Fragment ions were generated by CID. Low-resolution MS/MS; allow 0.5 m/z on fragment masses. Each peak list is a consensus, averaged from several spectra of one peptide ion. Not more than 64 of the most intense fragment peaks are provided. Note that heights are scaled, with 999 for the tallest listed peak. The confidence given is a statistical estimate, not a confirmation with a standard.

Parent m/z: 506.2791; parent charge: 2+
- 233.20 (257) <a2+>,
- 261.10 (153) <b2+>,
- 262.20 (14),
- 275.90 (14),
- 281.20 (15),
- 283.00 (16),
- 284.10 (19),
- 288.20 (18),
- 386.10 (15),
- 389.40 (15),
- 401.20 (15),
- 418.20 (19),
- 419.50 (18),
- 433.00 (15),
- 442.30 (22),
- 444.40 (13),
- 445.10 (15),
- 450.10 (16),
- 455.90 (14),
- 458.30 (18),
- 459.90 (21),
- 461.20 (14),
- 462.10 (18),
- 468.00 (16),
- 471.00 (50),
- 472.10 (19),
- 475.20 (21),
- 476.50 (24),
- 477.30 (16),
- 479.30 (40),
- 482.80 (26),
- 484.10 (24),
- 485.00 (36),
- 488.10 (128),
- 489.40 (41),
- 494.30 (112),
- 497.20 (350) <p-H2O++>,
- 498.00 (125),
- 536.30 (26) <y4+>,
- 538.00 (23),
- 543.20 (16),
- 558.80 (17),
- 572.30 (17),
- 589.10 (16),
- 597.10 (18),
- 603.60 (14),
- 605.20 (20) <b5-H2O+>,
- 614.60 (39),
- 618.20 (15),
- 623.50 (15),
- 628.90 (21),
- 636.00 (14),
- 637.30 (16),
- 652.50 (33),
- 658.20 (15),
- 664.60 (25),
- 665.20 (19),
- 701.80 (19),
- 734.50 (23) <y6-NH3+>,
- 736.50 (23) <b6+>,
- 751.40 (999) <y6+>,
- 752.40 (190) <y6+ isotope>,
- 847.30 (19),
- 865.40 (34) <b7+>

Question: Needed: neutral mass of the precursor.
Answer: Neutral mass = 2 × (m/z − 1.00728) = 1010.544 Da.

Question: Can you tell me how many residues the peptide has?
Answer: Peptide length = 8 residues.

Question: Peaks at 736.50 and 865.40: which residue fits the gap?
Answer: Taking the difference yields 128.90, in agreement with glutamate (E), residue mass 129.04.

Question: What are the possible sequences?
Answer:
- FISQFLEK, confident

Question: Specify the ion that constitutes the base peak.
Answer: m/z 751.40 corresponds to y6+, i.e. the last 6 residues (SQFLEK), charge 1+.

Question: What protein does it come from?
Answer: Histone transcription regulator 3 homolog (hip3, P87315), residues 715 to 722.

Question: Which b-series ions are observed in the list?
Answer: b2, b6 and b7.

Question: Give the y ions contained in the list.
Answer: y4 and y6.